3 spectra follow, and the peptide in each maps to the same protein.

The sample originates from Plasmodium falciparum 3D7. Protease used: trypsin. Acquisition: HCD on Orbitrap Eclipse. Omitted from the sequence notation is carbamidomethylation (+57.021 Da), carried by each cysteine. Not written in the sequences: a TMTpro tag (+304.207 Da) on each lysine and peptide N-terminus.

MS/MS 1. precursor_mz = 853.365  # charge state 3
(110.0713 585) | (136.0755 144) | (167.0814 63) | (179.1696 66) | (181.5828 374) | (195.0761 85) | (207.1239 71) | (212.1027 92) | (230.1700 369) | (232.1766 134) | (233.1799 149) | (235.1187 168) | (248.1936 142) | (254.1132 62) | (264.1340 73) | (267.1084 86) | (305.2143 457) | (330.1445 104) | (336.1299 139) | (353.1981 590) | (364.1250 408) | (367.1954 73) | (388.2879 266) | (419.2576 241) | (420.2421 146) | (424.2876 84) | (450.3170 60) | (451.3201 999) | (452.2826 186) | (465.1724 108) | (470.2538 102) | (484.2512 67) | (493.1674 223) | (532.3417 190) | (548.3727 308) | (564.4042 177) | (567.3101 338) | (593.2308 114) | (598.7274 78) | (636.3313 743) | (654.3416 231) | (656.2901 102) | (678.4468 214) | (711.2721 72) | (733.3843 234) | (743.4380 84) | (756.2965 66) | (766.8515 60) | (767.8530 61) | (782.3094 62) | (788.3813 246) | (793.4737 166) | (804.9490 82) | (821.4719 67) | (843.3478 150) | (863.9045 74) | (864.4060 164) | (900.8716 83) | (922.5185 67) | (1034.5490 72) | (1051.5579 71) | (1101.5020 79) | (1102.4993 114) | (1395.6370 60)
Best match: FDS(ph)PPHS(ph)CDEEDNIK - confident
Identified fragments: 451.3201 y1 +K | 564.4042 y2 +I | 678.4468 y3 +N | 793.4737 y4 +D | 922.5185 y5 +E | 1051.5579 y6 +E | 452.2826 b1 +F | 567.3101 b2 +D | 1395.6370 y9-98 | 766.8515 y10-98^2 | 863.9045 y12-98^2 | 636.3313 b3-98 | 733.3843 b4-98 | 484.2512 b6-98^2 | 424.2876 a1 | 110.0713 imm(H) | 305.2143 cleaved tag

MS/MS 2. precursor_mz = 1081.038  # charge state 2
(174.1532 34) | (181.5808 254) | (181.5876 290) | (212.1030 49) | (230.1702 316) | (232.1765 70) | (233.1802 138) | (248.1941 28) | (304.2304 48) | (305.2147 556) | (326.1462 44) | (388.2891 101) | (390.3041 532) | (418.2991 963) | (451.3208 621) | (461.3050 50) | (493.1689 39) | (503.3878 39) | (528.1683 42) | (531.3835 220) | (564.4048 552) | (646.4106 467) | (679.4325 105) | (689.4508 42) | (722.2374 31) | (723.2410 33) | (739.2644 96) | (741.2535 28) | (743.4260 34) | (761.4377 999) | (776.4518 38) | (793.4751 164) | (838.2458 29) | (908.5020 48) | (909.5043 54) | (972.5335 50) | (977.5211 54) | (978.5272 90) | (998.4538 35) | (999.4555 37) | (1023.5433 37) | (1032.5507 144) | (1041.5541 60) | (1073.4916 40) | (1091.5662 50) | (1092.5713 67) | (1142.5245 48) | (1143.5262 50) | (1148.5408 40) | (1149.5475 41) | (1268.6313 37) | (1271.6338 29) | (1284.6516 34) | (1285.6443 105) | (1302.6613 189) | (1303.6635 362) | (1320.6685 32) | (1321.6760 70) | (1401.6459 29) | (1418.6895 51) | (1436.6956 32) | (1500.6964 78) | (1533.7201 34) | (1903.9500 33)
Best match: IIDDPNNS(ph)DNDIK - confident
Identified fragments: 451.3208 y1 +K | 564.4048 y2 +I | 679.4325 y3 +D | 793.4751 y4 +N | 908.5020 y5 +D | 418.2991 b1 +I | 531.3835 b2 +I | 646.4106 b3 +D | 761.4377 b4 +D | 972.5335 b6 +PN | 776.4518 y4-17 | 977.5211 y6-98 | 1091.5662 y7-98 | 1302.6613 y9-98 | 743.4260 b4-18 | 390.3041 a1 | 503.3878 a2 | 212.1030 int PN | 326.1462 int PNN | 305.2147 cleaved tag | 909.5043 y5 isotope | 1092.5713 y7-98 isotope

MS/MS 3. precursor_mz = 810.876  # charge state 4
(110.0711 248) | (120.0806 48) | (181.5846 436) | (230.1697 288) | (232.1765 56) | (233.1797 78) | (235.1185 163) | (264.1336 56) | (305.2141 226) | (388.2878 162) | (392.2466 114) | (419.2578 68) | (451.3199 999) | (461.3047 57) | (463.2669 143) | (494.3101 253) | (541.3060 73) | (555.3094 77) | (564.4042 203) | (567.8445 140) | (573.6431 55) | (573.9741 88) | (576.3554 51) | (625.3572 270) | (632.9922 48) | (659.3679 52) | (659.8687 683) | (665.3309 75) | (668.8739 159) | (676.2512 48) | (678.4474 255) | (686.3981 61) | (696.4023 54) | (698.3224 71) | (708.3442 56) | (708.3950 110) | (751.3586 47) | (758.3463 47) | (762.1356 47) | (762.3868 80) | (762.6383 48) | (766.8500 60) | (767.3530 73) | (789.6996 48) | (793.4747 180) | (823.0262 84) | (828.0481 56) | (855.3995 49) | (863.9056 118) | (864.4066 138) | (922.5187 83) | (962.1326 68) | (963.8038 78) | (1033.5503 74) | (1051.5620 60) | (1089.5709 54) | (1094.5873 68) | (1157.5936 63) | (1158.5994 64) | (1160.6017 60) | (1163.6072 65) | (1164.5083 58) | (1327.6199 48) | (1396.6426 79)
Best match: SYKFDS(ph)PPHS(ph)CDEEDNIK - confident
Identified fragments: 451.3199 y1 +K | 564.4042 y2 +I | 678.4474 y3 +N | 793.4747 y4 +D | 922.5187 y5 +E | 1051.5620 y6 +E | 392.2466 b1 +S | 555.3094 b2 +Y | 494.3101 b3^2 +K | 567.8445 b4^2 +F | 625.3572 b5^2 +D | 1033.5503 y6-18 | 698.3224 y9-98^2 | 766.8500 y10-98^2 | 863.9056 y12-98^2 | 659.8687 b6-98^2 | 708.3950 b7-98^2 | 235.1185 int PH | 110.0711 imm(H) | 120.0806 imm(F) | 305.2141 cleaved tag | 767.3530 y10-98^2 isotope | 864.4066 y12-98^2 isotope

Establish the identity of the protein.
RNA-binding protein, putative (PF3D7_0716000, Q8IBU0).

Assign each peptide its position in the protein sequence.
IIDDPNNSDNDIK (128-140), SYKFDSPPHSCDEEDNIK (482-499), FDSPPHSCDEEDNIK (485-499).

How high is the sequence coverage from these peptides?
Covered residues: 31/1125 (3%).